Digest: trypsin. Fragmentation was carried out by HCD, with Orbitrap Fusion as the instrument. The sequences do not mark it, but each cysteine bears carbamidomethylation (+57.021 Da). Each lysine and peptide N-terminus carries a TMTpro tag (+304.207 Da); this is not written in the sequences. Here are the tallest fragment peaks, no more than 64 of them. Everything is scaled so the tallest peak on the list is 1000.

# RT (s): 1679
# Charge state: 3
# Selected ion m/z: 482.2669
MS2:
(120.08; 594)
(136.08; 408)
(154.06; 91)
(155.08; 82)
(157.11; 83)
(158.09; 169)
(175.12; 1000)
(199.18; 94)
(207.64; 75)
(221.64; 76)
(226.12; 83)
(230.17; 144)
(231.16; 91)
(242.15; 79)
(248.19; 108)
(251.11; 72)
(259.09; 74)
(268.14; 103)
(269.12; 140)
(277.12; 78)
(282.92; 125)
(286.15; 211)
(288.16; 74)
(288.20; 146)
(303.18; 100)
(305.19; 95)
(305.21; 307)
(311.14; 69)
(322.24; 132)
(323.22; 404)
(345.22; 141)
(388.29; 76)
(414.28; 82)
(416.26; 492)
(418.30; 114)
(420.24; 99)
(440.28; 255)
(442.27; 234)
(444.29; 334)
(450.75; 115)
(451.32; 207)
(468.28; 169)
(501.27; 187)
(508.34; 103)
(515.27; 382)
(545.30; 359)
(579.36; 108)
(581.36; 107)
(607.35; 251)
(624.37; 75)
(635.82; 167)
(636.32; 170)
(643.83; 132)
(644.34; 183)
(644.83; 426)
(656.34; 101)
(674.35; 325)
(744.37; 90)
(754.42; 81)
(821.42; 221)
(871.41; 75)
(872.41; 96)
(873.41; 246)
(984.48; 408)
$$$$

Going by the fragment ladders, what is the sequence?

The precursor's neutral mass is 1443.779 Da, given m/z 482.2669 and charge 3+.

y series, C-terminal end first, starting from the mass of water plus a proton (19.018):
y1 175.12: +156.10 = R
y2 303.18: +128.06 = Q
y3 416.26: +113.08 = L/I
y4 545.30: +129.04 = E
y5 674.35: +129.05 = E
y6 821.42: +147.07 = F
y7 984.48: +163.06 = Y
MH+ - last y ion: 460.31 = R with the terminal +304.21

The match is the peptide RYFEEIQR. Its calculated mass is 1443.780 Da. The ladders do not distinguish L from I.

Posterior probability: 0.99
Annotated peaks:
120.08: Imm-F
136.08: Imm-Y
157.11: y1-18
158.09: y1-17
175.12: y1
231.16: b1^2+
242.15: internal IQ
259.09: internal EE
277.12: internal FE
286.15: y2-17
303.18: y2
305.21: whole tag
311.14: internal YF
416.26: y3
450.75: b4^2+
515.27: b5^2+
545.30: y4
607.35: b2-17
656.34: y5-18
674.35: y5
754.42: b3-17
821.42: y6
984.48: y7